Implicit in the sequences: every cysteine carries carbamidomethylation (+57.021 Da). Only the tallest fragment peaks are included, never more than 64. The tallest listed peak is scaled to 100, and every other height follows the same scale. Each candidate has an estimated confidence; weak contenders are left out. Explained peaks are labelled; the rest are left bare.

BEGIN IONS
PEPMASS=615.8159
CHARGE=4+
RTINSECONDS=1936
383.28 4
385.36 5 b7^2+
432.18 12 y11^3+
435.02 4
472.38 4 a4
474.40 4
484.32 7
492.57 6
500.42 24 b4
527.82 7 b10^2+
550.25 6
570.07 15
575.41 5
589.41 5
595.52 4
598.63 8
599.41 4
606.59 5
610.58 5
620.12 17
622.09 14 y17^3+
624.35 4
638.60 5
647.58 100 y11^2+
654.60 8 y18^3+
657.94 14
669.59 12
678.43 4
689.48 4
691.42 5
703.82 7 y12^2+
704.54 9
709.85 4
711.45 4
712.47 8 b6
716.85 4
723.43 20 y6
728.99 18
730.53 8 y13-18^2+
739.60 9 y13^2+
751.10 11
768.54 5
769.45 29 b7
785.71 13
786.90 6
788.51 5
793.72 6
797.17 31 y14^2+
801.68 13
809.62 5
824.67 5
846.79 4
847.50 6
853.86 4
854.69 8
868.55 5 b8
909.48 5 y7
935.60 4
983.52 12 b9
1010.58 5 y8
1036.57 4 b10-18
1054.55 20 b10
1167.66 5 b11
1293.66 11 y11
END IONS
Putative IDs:
1. RFPVPDGVDALPGETWPKDAHR	confident
Formula: C111H166N32O32; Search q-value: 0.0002

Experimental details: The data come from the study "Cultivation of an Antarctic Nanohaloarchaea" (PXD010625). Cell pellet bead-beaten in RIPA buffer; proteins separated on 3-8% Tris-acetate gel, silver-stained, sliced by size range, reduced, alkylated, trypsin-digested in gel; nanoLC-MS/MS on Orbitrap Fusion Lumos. Recorded for this sample: run type: fraction series; organism: Candidatus Nanohaloarchaeum antarcticus with Halorubrum lacusprofundi (enrichment co-culture); material: cells (whole cell protein extract); extract: SDS-PAGE gel slice, in-gel trypsin digest; fraction: gel slice below 52 kDa. Digestion protease: trypsin. Analysis was carried out on Orbitrap Fusion Lumos. The fragment scans are low resolution (about ±0.5 m/z).